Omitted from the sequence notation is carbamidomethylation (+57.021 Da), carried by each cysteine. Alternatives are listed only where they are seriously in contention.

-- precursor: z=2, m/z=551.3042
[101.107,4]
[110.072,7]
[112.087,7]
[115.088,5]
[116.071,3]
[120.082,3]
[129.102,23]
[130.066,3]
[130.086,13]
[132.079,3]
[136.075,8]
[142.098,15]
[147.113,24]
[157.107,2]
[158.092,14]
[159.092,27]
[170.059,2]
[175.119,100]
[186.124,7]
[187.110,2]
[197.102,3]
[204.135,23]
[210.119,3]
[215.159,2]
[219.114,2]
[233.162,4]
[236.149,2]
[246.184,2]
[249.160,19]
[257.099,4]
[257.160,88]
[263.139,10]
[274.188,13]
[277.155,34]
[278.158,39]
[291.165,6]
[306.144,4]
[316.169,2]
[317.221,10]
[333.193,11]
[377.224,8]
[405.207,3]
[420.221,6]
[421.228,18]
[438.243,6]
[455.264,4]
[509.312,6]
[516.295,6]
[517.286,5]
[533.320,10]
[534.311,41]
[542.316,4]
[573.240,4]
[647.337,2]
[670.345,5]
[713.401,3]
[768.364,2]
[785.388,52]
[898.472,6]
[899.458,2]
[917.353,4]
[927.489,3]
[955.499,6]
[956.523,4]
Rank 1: GRLQSQDLGK, fairly confident
Calculated monoisotopic mass: 1100.5938 Da
Error: +0.0 ppm
Cleavages seen: 4 of 9
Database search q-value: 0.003
Protein: Spectrin beta chain, non-erythrocytic 2 (Sptbn2, Q9QWN8)
Protein positions: 552-561
Precursor neutral mass: 1100.594 Da
Order not shown by the fragments: G1-Q4, S5-D7
What each peak is:
[101.107,4] [K immonium]
[110.072,7] [unknown]
[112.087,7] [R-NH3 immonium]
[115.088,5] [unknown]
[116.071,3] [unknown]
[120.082,3] [unknown]
[129.102,23] [y1-H2O]
[130.066,3] [unknown]
[130.086,13] [y1-NH3]
[132.079,3] [unknown]
[136.075,8] [unknown]
[142.098,15] [unknown]
[147.113,24] [y1]
[157.107,2] [unknown]
[158.092,14] [unknown]
[159.092,27] [unknown]
[170.059,2] [unknown]
[175.119,100] [unknown]
[186.124,7] [y2-H2O]
[187.110,2] [y2-NH3]
[197.102,3] [b2-NH3]
[204.135,23] [y2]
[210.119,3] [unknown]
[215.159,2] [unknown]
[219.114,2] [unknown]
[233.162,4] [unknown]
[236.149,2] [unknown]
[246.184,2] [unknown]
[249.160,19] [unknown]
[257.099,4] [unknown]
[257.160,88] [unknown]
[263.139,10] [b5-NH3++]
[274.188,13] [unknown]
[277.155,34] [unknown]
[278.158,39] [unknown]
[291.165,6] [unknown]
[306.144,4] [unknown]
[316.169,2] [unknown]
[317.221,10] [y3]
[333.193,11] [unknown]
[377.224,8] [unknown]
[405.207,3] [unknown]
[420.221,6] [unknown]
[421.228,18] [unknown]
[438.243,6] [b4-NH3]
[455.264,4] [b4]
[509.312,6] [unknown]
[516.295,6] [unknown]
[517.286,5] [unknown]
[533.320,10] [unknown]
[534.311,41] [unknown]
[542.316,4] [unknown]
[573.240,4] [unknown]
[647.337,2] [y6]
[670.345,5] [unknown]
[713.401,3] [unknown]
[768.364,2] [b7-NH3]
[785.388,52] [b7]
[898.472,6] [b8]
[899.458,2] [unknown]
[917.353,4] [unknown]
[927.489,3] [unknown]
[955.499,6] [b9]
[956.523,4] [unknown]

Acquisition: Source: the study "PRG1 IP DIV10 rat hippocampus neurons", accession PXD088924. In terms of species, the sample is from Rattus norvegicus. Sample conditions: material: primary hippocampal neurons, immunoprecipitate; time: 10 days in vitro. Digest: trypsin. Measurements were performed with Q Exactive HF-X as the instrument. Where isotope peaks gave a fragment's charge, it was converted to its singly charged m/z.